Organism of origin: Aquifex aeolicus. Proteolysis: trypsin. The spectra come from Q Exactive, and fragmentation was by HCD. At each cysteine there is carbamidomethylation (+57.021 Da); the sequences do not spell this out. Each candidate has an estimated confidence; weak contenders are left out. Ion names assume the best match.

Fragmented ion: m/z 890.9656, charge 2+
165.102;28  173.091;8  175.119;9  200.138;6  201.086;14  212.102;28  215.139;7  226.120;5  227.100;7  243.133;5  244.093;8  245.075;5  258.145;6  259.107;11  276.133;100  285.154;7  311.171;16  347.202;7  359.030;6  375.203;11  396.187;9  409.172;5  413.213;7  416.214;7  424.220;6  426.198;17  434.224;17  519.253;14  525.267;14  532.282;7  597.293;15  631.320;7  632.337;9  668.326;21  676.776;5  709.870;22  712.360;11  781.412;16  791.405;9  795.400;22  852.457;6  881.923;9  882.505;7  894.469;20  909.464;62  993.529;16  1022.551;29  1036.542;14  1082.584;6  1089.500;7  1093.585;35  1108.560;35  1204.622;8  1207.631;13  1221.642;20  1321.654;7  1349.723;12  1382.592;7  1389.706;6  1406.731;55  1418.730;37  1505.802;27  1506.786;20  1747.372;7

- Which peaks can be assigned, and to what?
  434.224 y4
597.293 y5 +Y
668.326 y6 +A
781.412 y7 +L
852.457 y8 +A
909.464 y9 +G
1022.551 y10 +I
1093.585 y11 +A
1221.642 y12 +Q
1349.723 y14 +GA
1406.731 y15 +G
276.133 b2 +FQ
375.203 b3 +V
1505.802 b16
258.145 y2-H2O
416.214 y4-H2O
1204.622 y12-NH3
1389.706 y15-NH3
259.107 b2-NH3
347.202 a3
285.154 internal QVG

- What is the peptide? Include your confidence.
  - FQVGGAQAIGALAYGTEK	very strong, 99%

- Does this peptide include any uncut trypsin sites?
  Count: 0.